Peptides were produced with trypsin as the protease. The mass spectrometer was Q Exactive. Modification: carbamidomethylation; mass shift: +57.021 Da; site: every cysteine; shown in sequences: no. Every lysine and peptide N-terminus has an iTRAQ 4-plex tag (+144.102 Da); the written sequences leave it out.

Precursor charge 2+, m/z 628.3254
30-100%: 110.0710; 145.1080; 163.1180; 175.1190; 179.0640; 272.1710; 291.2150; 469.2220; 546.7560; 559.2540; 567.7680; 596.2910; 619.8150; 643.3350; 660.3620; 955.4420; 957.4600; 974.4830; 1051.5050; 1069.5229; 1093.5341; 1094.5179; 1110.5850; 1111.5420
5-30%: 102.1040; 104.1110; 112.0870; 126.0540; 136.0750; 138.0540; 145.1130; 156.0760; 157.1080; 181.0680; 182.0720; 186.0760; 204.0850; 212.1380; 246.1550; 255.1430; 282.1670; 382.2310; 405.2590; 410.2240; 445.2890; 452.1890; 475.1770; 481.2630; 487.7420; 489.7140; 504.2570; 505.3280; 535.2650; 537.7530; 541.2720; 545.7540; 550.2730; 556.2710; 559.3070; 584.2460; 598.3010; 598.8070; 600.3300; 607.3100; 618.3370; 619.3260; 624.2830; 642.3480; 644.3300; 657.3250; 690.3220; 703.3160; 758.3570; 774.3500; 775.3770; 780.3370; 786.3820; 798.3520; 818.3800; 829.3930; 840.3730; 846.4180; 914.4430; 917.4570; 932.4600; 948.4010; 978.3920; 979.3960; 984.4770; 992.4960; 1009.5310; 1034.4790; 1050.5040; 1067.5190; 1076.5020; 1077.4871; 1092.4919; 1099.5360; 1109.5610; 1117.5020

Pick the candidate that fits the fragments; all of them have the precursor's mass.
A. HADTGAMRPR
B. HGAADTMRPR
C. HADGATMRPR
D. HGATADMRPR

B, sequence HGAADTMRPR. The b and y ion matches total 8 for A, 15 for B, 10 for C and 11 for D.

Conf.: very strong, 99%
Peaks accounted for: y5 (660.3620), y9 (974.4830), immonium H (110.0710), y9-NH3 (957.4600), p-NH3 2+ (619.8150), y2 (272.1710), intact tag (145.1080), y1 (175.1190), y5-NH3 (643.3350), b5 (596.2910), b1 (282.1670), b3 (410.2240), y2-NH3 (255.1430), p-H2O 2+ (619.3260), y9 2+ (487.7420), y6-NH3 (758.3570), y7 (846.4180), immonium R-NH3 (112.0870), a3 (382.2310), y7-NH3 (829.3930), y8 (917.4570), y6 (775.3770), y4 (559.3070), b4 (481.2630), y1-H2O (157.1080), y5-H2O (642.3480), b8 (984.4770), b9 2+ (541.2720)